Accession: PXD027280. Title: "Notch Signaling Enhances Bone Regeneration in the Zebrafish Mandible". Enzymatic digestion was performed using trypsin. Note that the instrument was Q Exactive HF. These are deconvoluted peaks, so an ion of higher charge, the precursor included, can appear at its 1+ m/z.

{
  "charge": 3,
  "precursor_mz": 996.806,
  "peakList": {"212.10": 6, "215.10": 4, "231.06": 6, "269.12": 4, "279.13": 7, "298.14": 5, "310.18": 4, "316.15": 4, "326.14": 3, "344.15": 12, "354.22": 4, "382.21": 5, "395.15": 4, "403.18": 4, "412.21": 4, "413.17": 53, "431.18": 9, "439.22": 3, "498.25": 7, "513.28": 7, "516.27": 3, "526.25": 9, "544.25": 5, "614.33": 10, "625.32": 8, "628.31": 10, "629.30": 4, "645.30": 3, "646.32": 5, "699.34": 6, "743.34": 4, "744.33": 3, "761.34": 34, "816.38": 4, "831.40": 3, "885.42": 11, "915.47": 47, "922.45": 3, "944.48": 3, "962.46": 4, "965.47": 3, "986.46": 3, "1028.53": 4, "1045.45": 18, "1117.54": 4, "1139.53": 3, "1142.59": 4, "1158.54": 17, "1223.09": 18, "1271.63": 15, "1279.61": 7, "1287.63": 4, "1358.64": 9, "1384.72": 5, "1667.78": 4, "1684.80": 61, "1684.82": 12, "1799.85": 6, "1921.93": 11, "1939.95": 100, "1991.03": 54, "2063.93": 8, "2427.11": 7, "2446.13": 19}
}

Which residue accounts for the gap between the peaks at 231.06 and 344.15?
gap=113.09; residue=leucine or isoleucine (L/I); residue mass=113.08

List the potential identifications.
1. DDLSLPNGLTYDPQTSLLC(cam)WADAGTHK, very high, 99%

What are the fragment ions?
- 513.28: y5
- 628.31: y6 +D
- 699.34: y7 +A
- 885.42: y8 +W
- 1045.45: y9 +C(cam)
- 1158.54: y10 +L
- 1271.63: y11 +L
- 1358.64: y12 +S
- 1684.80: y15 +PQT
- 1799.85: y16 +D
- 2063.93: y18 +TY
- 1117.54: y20++ +GL
- 1223.09: y22++ +PN
- 1279.61: y23++ +L
- 231.06: b2 +DD
- 344.15: b3 +L
- 431.18: b4 +S
- 544.25: b5 +L
- 1667.78: y15-NH3
- 2427.11: y22-H2O
- 326.14: b3-H2O
- 413.17: b4-H2O
- 526.25: b5-H2O
- 316.15: a3
- 403.18: a4
- 212.10: internal PN
- 269.12: internal PNG
- 382.21: internal LPNG
- 646.32: internal PNGLTY

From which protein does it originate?
Nidogen 1a (nid1a, F1RAG3), residues 1034 to 1060.

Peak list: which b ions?
b2, b3, b4 and b5.

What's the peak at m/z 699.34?
m/z 699.34 is due to y7, that is, the last 7 residues (ADAGTHK), charge 1+.

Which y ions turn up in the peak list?
y5, y6, y7, y8, y9, y10, y11, y12, y15, y16, y18, y20, y22 and y23.